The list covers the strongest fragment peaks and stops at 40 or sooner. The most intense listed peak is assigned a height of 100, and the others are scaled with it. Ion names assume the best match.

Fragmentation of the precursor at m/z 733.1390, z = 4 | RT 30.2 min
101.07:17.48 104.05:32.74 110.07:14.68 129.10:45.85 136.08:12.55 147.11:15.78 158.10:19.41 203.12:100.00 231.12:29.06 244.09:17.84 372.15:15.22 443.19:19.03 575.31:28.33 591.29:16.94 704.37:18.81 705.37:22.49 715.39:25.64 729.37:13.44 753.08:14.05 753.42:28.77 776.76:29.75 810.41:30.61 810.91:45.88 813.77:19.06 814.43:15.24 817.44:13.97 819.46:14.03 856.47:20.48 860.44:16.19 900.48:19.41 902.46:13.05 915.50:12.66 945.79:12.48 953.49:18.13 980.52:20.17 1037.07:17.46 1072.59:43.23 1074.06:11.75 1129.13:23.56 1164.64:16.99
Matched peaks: 147.11 is y1 +K; 817.44 is y8; 980.52 is y18^2+; 1037.07 is y19^2+ +L; 1072.59 is y20^2+ +A; 715.39 is y20^3+; 1129.13 is y21^2+ +I; 753.08 is y21^3+; 1164.64 is y22^2+ +A; 776.76 is y22^3+; 819.46 is y23^3+ +Q; 900.48 is y25^3+ +DQ; 231.12 is b2 +MV; 129.10 is y1-H2O; 953.49 is b9-NH3; 203.12 is a2; 244.09 is internal DQ; 372.15 is internal DQQ; 443.19 is internal DQQA; 101.07 is imm(Q); 104.05 is imm(M); 753.42 is y21^3+ 13C
Top candidate: MVDQQAIALMQEARAKEAKNDLSGAIK [strong]
Mods: none
Chemical formula: C123H213N37O41S2
Precursor mass error: +3.7 ppm
Bonds covered: 9 of 26
From protein: Tetratricopeptide TPR_2 repeat protein (Amuc_0610, B2UPH0)
Location: 35-61
Precursor neutral mass: 2928.527 Da
Residues the ladder does not order: M1-V2, D3-Q4, M10-K19, N20-I26

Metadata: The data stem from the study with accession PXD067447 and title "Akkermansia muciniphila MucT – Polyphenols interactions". Sample: Akkermansia muciniphila ATCC BAA-835. Sample details: strain: MucT (ATCC BAA-835); material: cells; medium: basal medium; treatment: vehicle control; time: 21 h. Protein cleavage by trypsin. MS/MS on Orbitrap Exploris 480, fragmentation by HCD.